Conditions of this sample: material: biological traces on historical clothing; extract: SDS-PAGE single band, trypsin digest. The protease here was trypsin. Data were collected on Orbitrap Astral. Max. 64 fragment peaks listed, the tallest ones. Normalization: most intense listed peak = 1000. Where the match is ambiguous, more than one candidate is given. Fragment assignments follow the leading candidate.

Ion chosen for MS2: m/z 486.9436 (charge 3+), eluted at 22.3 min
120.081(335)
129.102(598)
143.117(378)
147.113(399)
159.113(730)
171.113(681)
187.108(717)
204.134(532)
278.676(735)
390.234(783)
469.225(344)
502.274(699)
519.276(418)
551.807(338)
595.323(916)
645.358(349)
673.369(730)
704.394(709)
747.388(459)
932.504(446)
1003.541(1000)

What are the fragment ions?
1003.541: y9; 595.323: y11(2+); 159.113: internal VS-CO; 673.369: y13(2+); 187.108: internal VS; 704.394: y6; 502.274: y9(2+); 171.113: b2; 129.102: y1-H2O; 932.504: y8; 147.113: y1; 143.117: a2; 551.807: y10(2+)

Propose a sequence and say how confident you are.
LGVSVADLTAEQKK
Estimated confidence: confident

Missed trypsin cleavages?
1, after K13.